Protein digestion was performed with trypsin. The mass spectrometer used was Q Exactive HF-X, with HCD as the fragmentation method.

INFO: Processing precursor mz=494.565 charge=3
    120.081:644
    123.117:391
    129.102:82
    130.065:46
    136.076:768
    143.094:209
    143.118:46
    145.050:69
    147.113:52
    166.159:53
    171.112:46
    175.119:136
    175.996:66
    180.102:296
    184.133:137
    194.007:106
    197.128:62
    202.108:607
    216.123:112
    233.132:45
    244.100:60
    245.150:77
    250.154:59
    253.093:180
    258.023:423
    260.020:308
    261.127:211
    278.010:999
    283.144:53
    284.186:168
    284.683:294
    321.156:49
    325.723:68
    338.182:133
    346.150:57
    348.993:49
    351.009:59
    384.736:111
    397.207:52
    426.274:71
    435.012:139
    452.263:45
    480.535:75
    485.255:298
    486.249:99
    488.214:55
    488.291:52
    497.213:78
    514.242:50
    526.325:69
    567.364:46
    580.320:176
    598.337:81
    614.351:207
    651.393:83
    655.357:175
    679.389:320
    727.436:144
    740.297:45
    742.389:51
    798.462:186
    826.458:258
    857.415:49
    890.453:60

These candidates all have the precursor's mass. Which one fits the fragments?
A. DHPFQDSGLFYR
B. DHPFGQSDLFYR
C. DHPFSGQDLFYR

Answer: A

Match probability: 99%
Peak assignments: 120.081 (F immonium), 136.076 (Y immonium), 175.119 (y1), 253.093 (b2), 321.156 (y2-NH3), 338.182 (y2), 485.255 (y3), 488.214 (internal PFQD), 497.213 (b4), 580.320 (y4-H2O), 598.337 (y4), 655.357 (y5), 740.297 (b6), 742.389 (y6), 857.415 (y7)